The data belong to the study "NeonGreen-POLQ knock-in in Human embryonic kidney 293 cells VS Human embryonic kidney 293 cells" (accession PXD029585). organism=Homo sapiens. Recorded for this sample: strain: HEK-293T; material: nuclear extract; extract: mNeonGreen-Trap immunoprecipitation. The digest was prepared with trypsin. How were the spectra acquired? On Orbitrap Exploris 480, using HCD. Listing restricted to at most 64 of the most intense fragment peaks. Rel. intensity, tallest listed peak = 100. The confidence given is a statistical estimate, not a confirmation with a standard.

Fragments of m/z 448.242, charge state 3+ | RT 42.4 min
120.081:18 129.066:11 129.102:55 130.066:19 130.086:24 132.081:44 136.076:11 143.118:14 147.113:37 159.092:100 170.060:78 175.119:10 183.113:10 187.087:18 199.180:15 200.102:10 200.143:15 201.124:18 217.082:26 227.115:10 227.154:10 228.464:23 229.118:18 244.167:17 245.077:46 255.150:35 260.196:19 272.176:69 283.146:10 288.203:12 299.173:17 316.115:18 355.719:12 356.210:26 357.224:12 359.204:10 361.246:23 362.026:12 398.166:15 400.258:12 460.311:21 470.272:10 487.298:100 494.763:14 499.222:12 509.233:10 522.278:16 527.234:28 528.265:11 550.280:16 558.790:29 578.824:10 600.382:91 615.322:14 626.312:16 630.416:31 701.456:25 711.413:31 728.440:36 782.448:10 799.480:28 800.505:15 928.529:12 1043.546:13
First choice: WIDEAQLSRPK
Conf.: 0.99
Modified residues: none
Backbone bonds with an ion: 9 of 10
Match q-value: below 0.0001
Source protein: Zinc finger protein ZIC 3 (ZIC3, O60481)
Taxon: Homo sapiens
Marked peaks: 129.102 (y1-H2O); 130.086 (y1-NH3); 147.113 (y1); 159.092 (imm(W)); 183.113 (internal LS-H2O); 200.102 (internal AQ); 201.124 (internal LS); 217.082 (internal DE-CO); 229.118 (internal ID); 244.167 (y2); 245.077 (internal DE); 272.176 (a2); 316.115 (internal DEA); 355.719 (y6-H2O^2); 356.210 (y6-NH3^2); 357.224 (internal LSR); 470.272 (y4-NH3); 487.298 (y4); 522.278 (y9^2); 550.280 (b9^2); 578.824 (y10^2); 600.382 (y5); 711.413 (y6-NH3); 728.440 (y6); 782.448 (y7-NH3); 799.480 (y7); 928.529 (y8); 1043.546 (y9)
Apparently also in the isolation window: QTGKEVAGLVTLK (3+, m/z 448.60): 260.196 (y2); 361.246 (y3); 460.311 (y4); 630.416 (y6); 701.456 (y7)